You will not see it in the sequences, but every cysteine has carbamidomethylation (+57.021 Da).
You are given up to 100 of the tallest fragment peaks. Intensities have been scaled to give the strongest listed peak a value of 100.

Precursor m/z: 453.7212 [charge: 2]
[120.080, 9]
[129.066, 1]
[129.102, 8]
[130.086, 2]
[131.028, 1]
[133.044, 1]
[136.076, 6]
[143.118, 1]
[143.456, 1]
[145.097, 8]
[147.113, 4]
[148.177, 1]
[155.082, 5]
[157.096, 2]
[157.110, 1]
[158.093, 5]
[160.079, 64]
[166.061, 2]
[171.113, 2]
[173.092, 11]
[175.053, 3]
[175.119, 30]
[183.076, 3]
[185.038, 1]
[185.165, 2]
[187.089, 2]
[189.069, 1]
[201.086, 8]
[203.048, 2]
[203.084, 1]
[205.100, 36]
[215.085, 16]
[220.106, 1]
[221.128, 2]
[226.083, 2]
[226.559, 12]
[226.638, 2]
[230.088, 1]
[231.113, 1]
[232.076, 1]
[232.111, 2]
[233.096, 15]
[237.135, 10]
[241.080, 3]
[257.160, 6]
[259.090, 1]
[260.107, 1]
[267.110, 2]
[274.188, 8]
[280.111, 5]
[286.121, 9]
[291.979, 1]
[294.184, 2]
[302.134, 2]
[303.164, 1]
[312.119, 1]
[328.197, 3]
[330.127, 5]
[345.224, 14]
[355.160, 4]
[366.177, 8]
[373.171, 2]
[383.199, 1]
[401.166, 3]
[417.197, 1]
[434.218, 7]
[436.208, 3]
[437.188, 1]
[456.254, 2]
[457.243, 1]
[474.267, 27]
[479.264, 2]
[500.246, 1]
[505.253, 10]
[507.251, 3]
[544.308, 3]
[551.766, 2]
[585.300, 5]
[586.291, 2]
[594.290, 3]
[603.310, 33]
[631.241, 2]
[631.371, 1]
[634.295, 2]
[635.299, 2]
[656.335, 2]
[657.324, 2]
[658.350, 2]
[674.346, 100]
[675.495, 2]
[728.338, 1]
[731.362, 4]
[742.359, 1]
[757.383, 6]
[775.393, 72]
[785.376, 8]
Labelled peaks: 175.12 is y1, 274.19 is y2, 345.22 is y3, 474.27 is y4, 603.31 is y5, 674.35 is y6, 775.39 is y7, 233.10 is b2, 158.09 is y1-17, 257.16 is y2-17, 328.20 is y3-17, 456.25 is y4-18, 457.24 is y4-17, 585.30 is y5-18, 656.34 is y6-18, 657.32 is y6-17, 757.38 is y7-18, 215.09 is b2-18, 286.12 is b3-18, 205.10 is a2, 143.12 is AV-28 internal, 145.10 is TA-28 internal, 155.08 is TA-18 internal, 171.11 is AV internal, 173.09 is TA internal, 183.08 is AE-18 internal, 201.09 is AE internal, 241.08 is EE-18 internal, 259.09 is EE internal, 302.13 is TAE internal, 312.12 is AEE-18 internal, 330.13 is AEE internal, 401.17 is AEEA internal
Peptide: MTAEEAVR
Probability correct: 99%
Theoretical neutral mass: 905.4277 Da
Mass error: +0.2 ppm
Explained intensity: 65%
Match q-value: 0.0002
Protein match: Carbohydrate ABC transporter substrate-binding protein, CUT1 family (Ferpe_1239, H9UCT4)
Position in protein: 404-411
Organism: Fervidobacterium pennivorans
Measured neutral mass: 905.428 Da
Residues the ladder does not order: none
Another precursor seems to contribute: VHEIDQEACVR (3+, m/z 452.55): 237.14 is b2, 366.18 is b3, 434.22 is y3, 479.26 is b4, 505.25 is y4, 594.29 is b5, 634.30 is y5

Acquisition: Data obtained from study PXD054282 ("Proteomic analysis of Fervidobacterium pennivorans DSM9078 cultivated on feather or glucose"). This one is from Fervidobacterium pennivorans DSM 9078. Sample conditions: strain: DSM 9078; genome: CP003260. The peptides come from proteins digested with trypsin. Instrument used: Orbitrap Exploris 480.